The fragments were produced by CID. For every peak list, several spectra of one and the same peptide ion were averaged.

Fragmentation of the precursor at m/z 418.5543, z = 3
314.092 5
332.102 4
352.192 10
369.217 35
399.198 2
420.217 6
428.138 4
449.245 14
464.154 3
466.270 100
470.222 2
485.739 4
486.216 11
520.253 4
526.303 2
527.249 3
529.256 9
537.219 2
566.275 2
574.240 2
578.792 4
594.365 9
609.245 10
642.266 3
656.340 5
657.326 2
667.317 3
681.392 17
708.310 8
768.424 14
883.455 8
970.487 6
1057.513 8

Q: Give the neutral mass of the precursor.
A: 1252.641 Da [(m/z − 1.00728) × 3].

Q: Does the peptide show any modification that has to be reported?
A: No modification to report.

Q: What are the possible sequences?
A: PVSSDSSKPPPR
Probability: 0.99

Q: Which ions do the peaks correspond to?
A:
352.192 y3-NH3
369.217 y3
449.245 y4-NH3
466.270 y4
485.739 y9^2+
486.216 b5
520.253 y10-H2O^2+
529.256 y10^2+
578.792 y11^2+
594.365 y5
642.266 b7-H2O
681.392 y6
768.424 y7
883.455 y8
970.487 y9
1057.513 y10

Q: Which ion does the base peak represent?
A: The peak at m/z 466.270 belongs to y4, i.e. the last 4 residues (PPPR), charge 1+.

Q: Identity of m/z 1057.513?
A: m/z 1057.513: y10, the last 10 residues (SSDSSKPPPR), charge 1+.

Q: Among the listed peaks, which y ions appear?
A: y3, y4, y5, y6, y7, y8, y9, y10 and y11.